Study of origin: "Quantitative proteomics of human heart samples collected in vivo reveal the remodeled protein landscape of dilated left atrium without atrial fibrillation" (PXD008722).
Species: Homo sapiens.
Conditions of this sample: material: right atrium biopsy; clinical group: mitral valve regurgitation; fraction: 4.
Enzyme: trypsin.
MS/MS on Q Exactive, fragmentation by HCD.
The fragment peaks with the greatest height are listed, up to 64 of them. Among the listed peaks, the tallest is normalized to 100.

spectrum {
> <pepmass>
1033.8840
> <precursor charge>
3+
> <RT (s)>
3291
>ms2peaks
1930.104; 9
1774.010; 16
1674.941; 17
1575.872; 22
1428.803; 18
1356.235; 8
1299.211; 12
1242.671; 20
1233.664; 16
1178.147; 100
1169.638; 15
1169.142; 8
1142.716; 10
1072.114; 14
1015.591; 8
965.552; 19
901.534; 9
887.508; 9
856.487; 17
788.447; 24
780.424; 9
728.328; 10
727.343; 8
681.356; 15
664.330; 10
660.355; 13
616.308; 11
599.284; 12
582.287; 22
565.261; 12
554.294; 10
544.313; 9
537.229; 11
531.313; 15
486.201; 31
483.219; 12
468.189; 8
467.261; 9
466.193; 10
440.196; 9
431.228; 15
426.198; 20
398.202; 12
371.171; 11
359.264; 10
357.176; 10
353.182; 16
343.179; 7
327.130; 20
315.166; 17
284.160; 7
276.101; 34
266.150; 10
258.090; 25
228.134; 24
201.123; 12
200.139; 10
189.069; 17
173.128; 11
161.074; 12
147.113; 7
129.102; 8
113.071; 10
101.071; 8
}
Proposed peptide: GMSLNLEPDNVGVVVFGNDKLIKEGDIVK - firm
Explained intensity: 77% | Bonds covered: 19 of 28 | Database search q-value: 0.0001 | From protein: ATP synthase F(1) complex subunit alpha, mitochondrial (ATP5F1A, P25705) | Residues: 104-132 | Species: Homo sapiens | Precursor neutral mass: 3098.630 Da | Order taken from the database: G1-M2, P8-D9, N10-V11, G12-V13, G17-D19, K20-L21, G25-D26, I27-V28
Annotated peaks:
129.102  y1-H2O
147.113  y1
161.074  a2
173.128  int(SL-CO)
189.069  b2
200.139  int(LN-CO)
201.123  int(SL)
228.134  int(LN)
258.090  b3-H2O
276.101  b3
315.166  int(SLN)
327.130  int(PDN)
357.176  int(NLE)
359.264  y3
371.171  b4-H2O
426.198  int(PDNV)
483.219  int(PDNVG)
486.201  b5-NH3
531.313  y5
582.287  int(PDNVGV)
599.284  b6-NH3
616.308  b6
660.355  y6
727.343  b7-H2O
728.328  b7-NH3
788.447  y7
887.508  y16²⁺
901.534  y8
965.552  y18²⁺
1072.114  y20²⁺
1142.716  y10
1169.142  y22-H2O²⁺
1169.638  y22-NH3²⁺
1178.147  y22²⁺
1233.664  y23-H2O²⁺
1242.671  y23²⁺
1299.211  y24²⁺
1356.235  y25²⁺
1428.803  y13
1575.872  y14
1674.941  y15
1774.010  y16
1930.104  y18